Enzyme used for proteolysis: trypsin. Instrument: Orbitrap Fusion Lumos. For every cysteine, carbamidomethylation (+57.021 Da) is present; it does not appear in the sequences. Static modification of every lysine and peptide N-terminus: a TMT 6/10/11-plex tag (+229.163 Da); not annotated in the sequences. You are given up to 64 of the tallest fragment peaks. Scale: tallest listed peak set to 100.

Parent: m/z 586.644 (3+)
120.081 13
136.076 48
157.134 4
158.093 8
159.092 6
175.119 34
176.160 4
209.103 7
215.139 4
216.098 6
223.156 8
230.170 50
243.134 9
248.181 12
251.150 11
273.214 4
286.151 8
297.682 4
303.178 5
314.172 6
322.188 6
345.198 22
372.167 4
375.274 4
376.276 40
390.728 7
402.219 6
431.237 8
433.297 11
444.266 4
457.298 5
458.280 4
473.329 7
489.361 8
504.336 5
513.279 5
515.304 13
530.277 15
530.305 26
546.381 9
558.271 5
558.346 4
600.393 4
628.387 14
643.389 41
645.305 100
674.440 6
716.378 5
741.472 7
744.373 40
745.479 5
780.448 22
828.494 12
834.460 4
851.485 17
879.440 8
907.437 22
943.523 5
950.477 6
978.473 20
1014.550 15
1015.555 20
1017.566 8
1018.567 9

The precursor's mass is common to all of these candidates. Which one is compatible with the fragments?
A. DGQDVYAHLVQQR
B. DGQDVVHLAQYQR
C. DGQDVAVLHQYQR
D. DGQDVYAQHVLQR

A, i.e. DGQDVYAHLVQQR. For the b and y ions, the match counts are 17 for A, 8 for B, 9 for C and 13 for D.

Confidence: 0.99
Fragment ions: y1 175.119 | y2 303.178 | y3 431.237 | y4 530.305 | y5 643.389 | y6 780.448 | y6²⁺ 390.728 | y7 851.485 | y8 1014.550 | b1 345.198 | b2 402.219 | b3 530.277 | b4 645.305 | b5 744.373 | b6 907.437 | b7 978.473 | b8²⁺ 558.271 | y1-NH3 158.093 | y2-NH3 286.151 | y4-NH3 513.279 | y7-NH3 834.460 | a5 716.378 | a6 879.440 | a7 950.477 | AH internal 209.103 | HL-CO internal 223.156 | HL internal 251.150 | AHL internal 322.188 | YAH internal 372.167 | immonium Y 136.076 | whole tag 230.170